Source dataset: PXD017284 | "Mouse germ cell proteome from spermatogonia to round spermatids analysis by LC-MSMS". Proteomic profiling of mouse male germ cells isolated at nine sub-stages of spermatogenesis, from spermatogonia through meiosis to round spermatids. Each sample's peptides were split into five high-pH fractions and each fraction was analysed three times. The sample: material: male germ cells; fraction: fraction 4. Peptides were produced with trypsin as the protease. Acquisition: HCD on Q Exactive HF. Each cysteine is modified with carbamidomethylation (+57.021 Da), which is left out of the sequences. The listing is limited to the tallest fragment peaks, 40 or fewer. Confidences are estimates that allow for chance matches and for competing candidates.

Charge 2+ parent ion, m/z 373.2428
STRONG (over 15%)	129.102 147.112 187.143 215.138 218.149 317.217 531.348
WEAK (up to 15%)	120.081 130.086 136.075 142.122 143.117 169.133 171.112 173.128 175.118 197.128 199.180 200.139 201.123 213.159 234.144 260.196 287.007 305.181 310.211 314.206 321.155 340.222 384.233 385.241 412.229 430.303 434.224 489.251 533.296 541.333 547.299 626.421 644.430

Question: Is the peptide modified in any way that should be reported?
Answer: No modification to report.

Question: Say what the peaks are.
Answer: y1 +K = 147.11, y2 +A = 218.15, y3 +V = 317.22, y4 +L = 430.30, y5 +T = 531.35, y6 +L = 644.43, b2 +TL = 215.14, y1-H2O = 129.10, y1-NH3 = 130.09, y2-H2O = 200.14, y2-NH3 = 201.12, y6-H2O = 626.42, y6-NH3^2 = 314.21, b2-H2O = 197.13, a2 = 187.14, int(VA-CO) = 143.12, int(VA) = 171.11, int(LV) = 213.16, int(TLVA) = 385.24

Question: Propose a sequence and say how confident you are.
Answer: TLTLVAK, probability 99%

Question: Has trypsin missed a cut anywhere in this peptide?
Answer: Missed cleavages: none.

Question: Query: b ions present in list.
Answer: b2.